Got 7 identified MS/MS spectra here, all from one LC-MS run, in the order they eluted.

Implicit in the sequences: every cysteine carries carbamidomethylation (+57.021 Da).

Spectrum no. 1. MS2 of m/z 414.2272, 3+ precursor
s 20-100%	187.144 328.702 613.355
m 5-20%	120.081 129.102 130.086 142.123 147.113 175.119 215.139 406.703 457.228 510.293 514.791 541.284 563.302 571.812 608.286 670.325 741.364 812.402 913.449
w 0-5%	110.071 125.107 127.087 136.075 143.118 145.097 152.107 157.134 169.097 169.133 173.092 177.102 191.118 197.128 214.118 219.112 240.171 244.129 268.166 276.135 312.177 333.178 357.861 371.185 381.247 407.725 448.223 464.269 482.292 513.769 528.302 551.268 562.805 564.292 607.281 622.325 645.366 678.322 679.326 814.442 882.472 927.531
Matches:
* LTITAAEQTHR (prob. 99%)
Share of listed intensity explained: 29% | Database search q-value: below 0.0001 | Order not fixed by the main ion series: Q8-T9
Labelled peaks:
* 175.12 = y1
* 312.18 = y2
* 541.28 = y4
* 670.33 = y5
* 741.36 = y6
* 371.19 = y6^2
* 812.40 = y7
* 406.70 = y7^2
* 913.45 = y8
* 457.23 = y8^2
* 513.77 = y9^2
* 564.29 = y10^2
* 215.14 = b2
* 448.22 = y8-H2O^2
* 197.13 = b2-H2O
* 482.29 = b5-H2O
* 187.14 = a2
* 244.13 = internal-TAA
* 110.07 = immonium H

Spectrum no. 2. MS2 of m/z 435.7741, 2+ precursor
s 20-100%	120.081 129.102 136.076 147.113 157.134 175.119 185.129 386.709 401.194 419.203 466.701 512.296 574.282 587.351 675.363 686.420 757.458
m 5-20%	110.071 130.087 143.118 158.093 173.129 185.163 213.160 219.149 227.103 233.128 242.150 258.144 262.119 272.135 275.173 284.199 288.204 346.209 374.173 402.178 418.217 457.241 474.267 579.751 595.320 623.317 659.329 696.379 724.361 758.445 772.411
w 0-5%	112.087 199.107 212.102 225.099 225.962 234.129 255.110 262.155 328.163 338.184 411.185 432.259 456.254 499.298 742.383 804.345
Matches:
* LAVLQAQK (prob. 99%)
Share of listed intensity explained: 37% | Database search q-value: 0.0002 | Order not fixed by the main ion series: none
Labelled peaks:
* 147.11 = y1
* 275.17 = y2
* 346.21 = y3
* 474.27 = y4
* 587.35 = y5
* 686.42 = y6
* 757.46 = y7
* 185.13 = b2
* 284.20 = b3
* 129.10 = y1-H2O
* 130.09 = y1-NH3
* 258.14 = y2-NH3
* 456.25 = y4-H2O
* 457.24 = y4-NH3
* 157.13 = a2
* 328.16 = internal-QAQ

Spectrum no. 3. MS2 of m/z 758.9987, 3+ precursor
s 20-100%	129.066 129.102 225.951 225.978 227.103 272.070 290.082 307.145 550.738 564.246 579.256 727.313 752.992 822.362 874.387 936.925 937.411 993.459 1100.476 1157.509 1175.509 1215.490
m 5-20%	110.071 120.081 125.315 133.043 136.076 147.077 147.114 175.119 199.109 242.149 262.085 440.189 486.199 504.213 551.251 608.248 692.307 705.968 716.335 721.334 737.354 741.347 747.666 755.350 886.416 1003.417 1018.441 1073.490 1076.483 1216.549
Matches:
* ECLTQHYKDPEFYEQCK (prob. 99%)
Share of listed intensity explained: 73% | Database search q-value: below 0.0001 | From protein: COX assembly mitochondrial protein (cmc1, A0A8D3CFX4) | Protein positions: 63-79 | Order not fixed by the main ion series: H6-K8, E14-Q15
Labelled peaks:
* 147.11 = y1
* 307.15 = y2
* 564.25 = y4
* 727.31 = y5
* 874.39 = y6
* 1003.42 = y7
* 1100.48 = y8
* 550.74 = y8^2
* 1215.49 = y9
* 608.25 = y9^2
* 822.36 = y12^2
* 936.93 = y14^2
* 993.46 = y15^2
* 1073.49 = y16^2
* 290.08 = b2
* 504.21 = b4
* 1175.51 = b9
* 129.10 = y1-H2O
* 272.07 = b2-H2O
* 486.20 = b4-H2O
* 1157.51 = b9-H2O
* 579.26 = b9-H2O^2
* 692.31 = b11-H2O^2
* 262.09 = a2
* 752.99 = parent-H2O^3
* 199.11 = internal-PE-CO
* 227.10 = internal-PE
* 110.07 = immonium H
* 120.08 = immonium F
* 133.04 = immonium C(cam)
* 136.08 = immonium Y

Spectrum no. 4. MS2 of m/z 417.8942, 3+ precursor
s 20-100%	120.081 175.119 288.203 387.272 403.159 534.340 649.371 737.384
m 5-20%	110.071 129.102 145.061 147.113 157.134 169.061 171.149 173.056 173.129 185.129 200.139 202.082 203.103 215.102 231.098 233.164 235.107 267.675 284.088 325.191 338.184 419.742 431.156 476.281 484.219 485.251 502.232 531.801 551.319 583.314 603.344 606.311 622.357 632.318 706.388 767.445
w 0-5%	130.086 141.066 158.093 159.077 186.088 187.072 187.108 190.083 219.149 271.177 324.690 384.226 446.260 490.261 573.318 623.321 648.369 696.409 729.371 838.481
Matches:
* DGQLAALHGELK (prob. 90%)
Share of listed intensity explained: 13% | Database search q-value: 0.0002 | Order not fixed by the main ion series: D1-G2, G9-L11
Labelled peaks:
* 147.11 = y1
* 446.26 = y4
* 583.31 = y5
* 696.41 = y6
* 767.45 = y7
* 384.23 = y7^2
* 838.48 = y8
* 419.74 = y8^2
* 476.28 = y9^2
* 173.06 = b2
* 129.10 = y1-H2O
* 130.09 = y1-NH3
* 531.80 = y10-NH3^2
* 284.09 = b3-NH3
* 145.06 = a2
* 110.07 = immonium H

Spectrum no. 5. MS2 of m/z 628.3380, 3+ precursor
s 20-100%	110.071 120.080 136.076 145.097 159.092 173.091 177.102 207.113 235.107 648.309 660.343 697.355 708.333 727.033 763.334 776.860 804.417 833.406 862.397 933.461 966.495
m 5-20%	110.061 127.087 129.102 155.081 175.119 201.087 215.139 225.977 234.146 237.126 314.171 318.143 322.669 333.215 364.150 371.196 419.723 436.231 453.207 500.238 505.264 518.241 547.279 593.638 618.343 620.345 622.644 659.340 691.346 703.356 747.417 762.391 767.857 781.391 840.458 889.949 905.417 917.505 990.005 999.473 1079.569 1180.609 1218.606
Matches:
* GFWRPPPQIWLGDVSK (prob. 99%)
Share of listed intensity explained: 24% | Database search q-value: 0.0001 | Order not fixed by the main ion series: G1-R4, G12-D13, S15-K16
Labelled peaks:
* 234.15 = y2
* 333.22 = y3
* 505.26 = y5
* 618.34 = y6
* 804.42 = y7
* 917.51 = y8
* 620.35 = y11^2
* 547.28 = b4
* 322.67 = b5^2
* 371.20 = b6^2
* 419.72 = b7^2
* 966.50 = b8
* 1079.57 = b9
* 129.10 = y1-H2O
* 660.34 = y12-NH3^2
* 177.10 = a2
* 120.08 = immonium F
* 159.09 = immonium W

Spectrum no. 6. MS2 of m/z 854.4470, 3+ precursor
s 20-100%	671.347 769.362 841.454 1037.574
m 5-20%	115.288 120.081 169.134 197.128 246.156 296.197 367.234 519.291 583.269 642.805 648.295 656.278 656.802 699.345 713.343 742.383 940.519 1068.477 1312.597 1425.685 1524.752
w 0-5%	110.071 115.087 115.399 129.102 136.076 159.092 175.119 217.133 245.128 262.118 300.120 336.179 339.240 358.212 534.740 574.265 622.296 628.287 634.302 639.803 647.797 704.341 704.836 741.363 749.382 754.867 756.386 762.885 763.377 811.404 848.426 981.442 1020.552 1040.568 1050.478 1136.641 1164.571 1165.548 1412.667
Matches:
* FNEQHIPDSPFLVPVVAPVNDAR (prob. 99%)
Share of listed intensity explained: 87% | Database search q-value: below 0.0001 | Order not fixed by the main ion series: F1-N2, E3-H5, P7-D8, P18-D21
Labelled peaks:
* 175.12 = y1
* 246.16 = y2
* 671.35 = y6
* 336.18 = y6^2
* 742.38 = y7
* 841.45 = y8
* 940.52 = y9
* 1037.57 = y10
* 519.29 = y10^2
* 1136.64 = y11
* 262.12 = b2
* 656.28 = b5
* 769.36 = b6
* 981.44 = b8
* 1068.48 = b9
* 534.74 = b9^2
* 583.27 = b10^2
* 1312.60 = b11
* 656.80 = b11^2
* 1425.69 = b12
* 713.34 = b12^2
* 1524.75 = b13
* 762.89 = b13^2
* 811.40 = b14^2
* 1020.55 = y10-NH3
* 574.27 = b10-H2O^2
* 647.80 = b11-H2O^2
* 648.30 = b11-NH3^2
* 704.34 = b12-H2O^2
* 704.84 = b12-NH3^2
* 628.29 = a5
* 741.36 = a6
* 169.13 = internal-VP-CO
* 197.13 = internal-VP
* 217.13 = internal-PF-CO
* 245.13 = internal-PF
* 296.20 = internal-VPV
* 300.12 = internal-PDS
* 358.21 = internal-PFL
* 367.23 = internal-PVVA
* 110.07 = immonium H
* 120.08 = immonium F

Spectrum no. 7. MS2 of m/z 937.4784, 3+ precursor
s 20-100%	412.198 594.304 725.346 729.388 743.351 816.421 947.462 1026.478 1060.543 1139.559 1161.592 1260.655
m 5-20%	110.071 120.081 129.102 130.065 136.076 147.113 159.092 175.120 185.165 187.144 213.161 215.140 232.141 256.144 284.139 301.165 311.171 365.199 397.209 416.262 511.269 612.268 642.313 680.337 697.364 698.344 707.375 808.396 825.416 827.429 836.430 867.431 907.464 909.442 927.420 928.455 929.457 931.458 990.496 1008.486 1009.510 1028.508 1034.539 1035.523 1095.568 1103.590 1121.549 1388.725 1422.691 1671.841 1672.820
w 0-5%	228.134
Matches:
* IVGGDEATPGEIPWQVTLMSPSEALGR (prob. 90%)
Share of listed intensity explained: 76% | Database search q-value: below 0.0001 | Order not fixed by the main ion series: I1-V2, G3-A7, P9-E11, P13-W14, P21-E23, A24-L25
Labelled peaks:
* 175.12 = y1
* 232.14 = y2
* 416.26 = y4
* 729.39 = y7
* 365.20 = y7^2
* 816.42 = y8
* 947.46 = y9
* 1060.54 = y10
* 1161.59 = y11
* 1260.66 = y12
* 1388.73 = y13
* 1671.84 = y15
* 836.43 = y15^2
* 1034.54 = y19^2
* 213.16 = b2
* 642.31 = b7
* 743.35 = b8
* 1026.48 = b11
* 1139.56 = b12
* 1422.69 = b14
* 929.46 = y9-H2O
* 827.43 = y15-H2O^2
* 725.35 = b8-H2O
* 1121.55 = b12-H2O
* 185.17 = a2
* 931.46 = parent-H2O^3
* 187.14 = internal-TL-CO
* 215.14 = internal-TL
* 228.13 = internal-QV
* 256.14 = internal-PW-CO
* 284.14 = internal-PW
* 397.21 = internal-PGEI
* 412.20 = internal-PWQ
* 511.27 = internal-PWQV
* 680.34 = internal-PGEIPW
* 159.09 = immonium W

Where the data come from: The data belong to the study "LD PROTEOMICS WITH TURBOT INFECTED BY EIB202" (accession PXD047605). The sample was sourced from Scophthalmus maximus. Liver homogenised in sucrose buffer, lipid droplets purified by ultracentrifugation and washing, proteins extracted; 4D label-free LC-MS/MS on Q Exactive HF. Sample details: material: liver lipid droplets; time: 48 hours post-injection; treatment: PBS injection (control). Enzyme used for proteolysis: trypsin. The measurements used Q Exactive HF as the mass spectrometer and HCD for fragmentation.